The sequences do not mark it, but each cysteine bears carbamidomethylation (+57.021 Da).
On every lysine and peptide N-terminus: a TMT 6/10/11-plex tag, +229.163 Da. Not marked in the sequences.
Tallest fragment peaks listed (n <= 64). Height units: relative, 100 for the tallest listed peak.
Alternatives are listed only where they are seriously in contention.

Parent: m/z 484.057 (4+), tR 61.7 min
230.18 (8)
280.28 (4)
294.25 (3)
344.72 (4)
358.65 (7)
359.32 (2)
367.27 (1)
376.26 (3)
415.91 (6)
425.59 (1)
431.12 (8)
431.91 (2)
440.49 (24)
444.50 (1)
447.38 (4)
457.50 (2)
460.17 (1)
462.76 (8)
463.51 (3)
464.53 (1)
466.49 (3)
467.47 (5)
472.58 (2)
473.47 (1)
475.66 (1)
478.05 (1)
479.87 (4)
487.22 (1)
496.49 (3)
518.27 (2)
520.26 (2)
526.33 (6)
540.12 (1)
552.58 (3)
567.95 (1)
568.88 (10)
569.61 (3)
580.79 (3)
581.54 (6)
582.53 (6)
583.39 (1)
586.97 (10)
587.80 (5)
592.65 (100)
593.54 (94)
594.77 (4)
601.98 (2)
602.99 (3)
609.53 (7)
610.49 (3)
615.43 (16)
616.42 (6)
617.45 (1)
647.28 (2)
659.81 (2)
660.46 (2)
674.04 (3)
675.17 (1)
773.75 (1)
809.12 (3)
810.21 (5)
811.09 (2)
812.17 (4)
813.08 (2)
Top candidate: KENMKPAAK, high, 99%
Modifications: only the fixed ones
Intensity explained: 15%
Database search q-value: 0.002
From protein: Telomere-associated protein RIF1 (RIF1, Q5UIP0)
Location: 1017-1025
Organism: Homo sapiens
Neutral mass: 1932.199 Da
Residues whose order the peaks leave open: M4-K5, P6-A7
Labelled peaks: 376.26 -> y1, 447.38 -> y2, 615.43 -> y4, 552.58 -> y6²⁺, 609.53 -> y7²⁺, 674.04 -> y8²⁺, 440.49 -> b5³⁺, 616.42 -> y4+i

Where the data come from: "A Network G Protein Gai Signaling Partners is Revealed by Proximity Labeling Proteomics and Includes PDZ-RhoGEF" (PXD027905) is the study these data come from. Material from Homo sapiens was analysed. The peptides result from digestion with trypsin. Instrument and fragmentation method: Orbitrap Fusion, CID. The fragment scans are low resolution (about ±0.5 m/z).